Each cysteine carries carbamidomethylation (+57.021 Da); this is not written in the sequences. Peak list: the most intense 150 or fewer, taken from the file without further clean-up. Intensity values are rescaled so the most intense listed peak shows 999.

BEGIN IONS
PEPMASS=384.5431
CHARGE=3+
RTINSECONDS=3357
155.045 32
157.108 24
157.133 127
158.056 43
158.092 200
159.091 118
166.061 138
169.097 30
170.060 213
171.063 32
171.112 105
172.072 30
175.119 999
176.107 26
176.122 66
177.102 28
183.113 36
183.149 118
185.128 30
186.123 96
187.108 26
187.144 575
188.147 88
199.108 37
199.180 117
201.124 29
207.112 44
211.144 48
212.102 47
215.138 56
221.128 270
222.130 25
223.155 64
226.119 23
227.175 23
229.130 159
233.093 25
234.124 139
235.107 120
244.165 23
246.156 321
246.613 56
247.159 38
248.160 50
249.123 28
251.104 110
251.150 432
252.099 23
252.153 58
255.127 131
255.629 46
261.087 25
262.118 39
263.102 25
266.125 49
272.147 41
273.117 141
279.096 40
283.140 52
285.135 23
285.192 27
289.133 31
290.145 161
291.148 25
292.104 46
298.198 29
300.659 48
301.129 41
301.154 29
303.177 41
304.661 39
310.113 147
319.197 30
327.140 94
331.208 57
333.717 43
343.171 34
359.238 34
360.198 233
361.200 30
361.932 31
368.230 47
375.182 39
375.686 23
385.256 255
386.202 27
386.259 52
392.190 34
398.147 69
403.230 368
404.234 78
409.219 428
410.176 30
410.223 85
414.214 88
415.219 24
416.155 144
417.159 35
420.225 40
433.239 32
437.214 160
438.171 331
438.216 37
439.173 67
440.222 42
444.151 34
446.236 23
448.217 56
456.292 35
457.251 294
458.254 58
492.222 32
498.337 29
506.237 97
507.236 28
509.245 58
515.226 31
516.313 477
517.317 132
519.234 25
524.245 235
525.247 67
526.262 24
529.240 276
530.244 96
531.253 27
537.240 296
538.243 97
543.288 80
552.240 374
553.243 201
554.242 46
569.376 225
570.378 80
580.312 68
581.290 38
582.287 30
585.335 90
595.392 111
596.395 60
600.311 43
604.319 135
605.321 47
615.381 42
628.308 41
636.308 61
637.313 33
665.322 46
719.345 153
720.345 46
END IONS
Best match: DGHQVVLIDR (99%)
Modified residues: none | Theoretical neutral mass: 1150.6095 Da | Explained intensity: 27% | Species: Ruegeria pomeroyi | Stretches of unproven order: D1-H3
Fragment annotation: {"155.045": "b2-H2O", "157.108": "y1-H2O", "158.092": "y1-NH3", "175.119": "y1", "176.122": "y1 iso1", "273.117": "y2-NH3", "290.145": "y2", "291.148": "y2 iso1", "292.104": "b3-H2O", "310.113": "b3", "386.202": "y3-NH3", "403.230": "y3", "404.234": "y3 iso1", "410.176": "a4", "438.171": "b4", "439.173": "b4 iso1", "509.245": "a5", "516.313": "y4", "517.317": "y4 iso1", "519.234": "b5-H2O", "537.240": "b5", "538.243": "b5 iso1", "615.381": "y5", "636.308": "b6", "637.313": "b6 iso1"}
Likely also present: IHYDVDYAR (3+, m/z 384.52): y2 246.156, b2 251.150, y3 409.219, b3 414.214, y4 524.245, b4 529.240, b5 628.308

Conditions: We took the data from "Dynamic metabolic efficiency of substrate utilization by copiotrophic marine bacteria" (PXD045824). Species in the dataset: Alteromonas macleodii and Ruegeria pomeroyi DSS-3. Recorded for this sample: strain: DSS-3; material: cells; medium: acetate. Proteins were cut into peptides with trypsin. Tandem mass spectra were obtained on Orbitrap Fusion.